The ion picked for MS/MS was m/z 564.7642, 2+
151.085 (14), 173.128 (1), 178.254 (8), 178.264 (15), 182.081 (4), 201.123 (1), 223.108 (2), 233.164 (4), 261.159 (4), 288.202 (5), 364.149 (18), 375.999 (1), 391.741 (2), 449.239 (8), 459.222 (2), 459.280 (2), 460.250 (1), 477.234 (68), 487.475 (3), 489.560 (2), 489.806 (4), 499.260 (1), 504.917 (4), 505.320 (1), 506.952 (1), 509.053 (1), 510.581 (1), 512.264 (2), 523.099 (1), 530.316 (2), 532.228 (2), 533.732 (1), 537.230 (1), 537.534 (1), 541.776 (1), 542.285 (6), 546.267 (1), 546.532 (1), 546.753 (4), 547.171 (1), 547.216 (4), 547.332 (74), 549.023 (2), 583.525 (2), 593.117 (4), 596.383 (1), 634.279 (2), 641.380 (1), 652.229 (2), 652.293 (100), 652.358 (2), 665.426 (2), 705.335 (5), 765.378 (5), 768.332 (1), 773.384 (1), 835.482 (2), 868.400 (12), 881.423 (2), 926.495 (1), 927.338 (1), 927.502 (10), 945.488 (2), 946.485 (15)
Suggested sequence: SEFLPSSGGTF
Assignment confidence: 60%
Could also be: none
Ions assigned:
- y7, 652.293
- b4, 477.234
- b3, 364.149
- a4, 449.239
- y8, 765.378
- int(FL-CO), 233.164
- int(FL), 261.159
- y7-H2O, 634.279
- b4-H2O, 459.222
- y6-H2O, 537.230

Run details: Material from Homo sapiens was analysed. Recorded for this sample: material: brain tumor tissue; clinical group: medulloblastoma; extract: HLA class I immunoprecipitation (W6/32). Sample preparation did not include digestion with a protease. Setup: Orbitrap Fusion Lumos, CID.